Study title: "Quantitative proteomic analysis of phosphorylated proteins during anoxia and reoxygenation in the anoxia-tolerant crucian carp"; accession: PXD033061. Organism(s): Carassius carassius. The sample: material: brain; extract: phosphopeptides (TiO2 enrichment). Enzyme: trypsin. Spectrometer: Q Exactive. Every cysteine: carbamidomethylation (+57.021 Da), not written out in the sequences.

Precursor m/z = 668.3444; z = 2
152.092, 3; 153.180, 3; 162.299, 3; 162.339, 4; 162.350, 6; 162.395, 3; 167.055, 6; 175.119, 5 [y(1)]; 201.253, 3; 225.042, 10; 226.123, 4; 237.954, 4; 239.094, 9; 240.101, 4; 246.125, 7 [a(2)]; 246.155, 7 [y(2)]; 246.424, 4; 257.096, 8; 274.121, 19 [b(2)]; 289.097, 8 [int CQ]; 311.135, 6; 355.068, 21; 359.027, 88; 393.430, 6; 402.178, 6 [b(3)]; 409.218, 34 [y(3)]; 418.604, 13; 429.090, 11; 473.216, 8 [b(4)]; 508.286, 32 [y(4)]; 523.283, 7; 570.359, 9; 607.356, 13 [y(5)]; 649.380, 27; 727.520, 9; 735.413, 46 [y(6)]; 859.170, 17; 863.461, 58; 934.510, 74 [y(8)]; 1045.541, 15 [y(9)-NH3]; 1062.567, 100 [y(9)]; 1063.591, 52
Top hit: LCQAQQVVYAR (confidence 0.99)
PTMs: only the fixed ones
Formula: C57H94N18O17S
Error: -1.7 ppm
Share of listed intensity explained: 48%
Source protein: Transmembrane channel-like protein (tmc7, A0A6P6IVU8)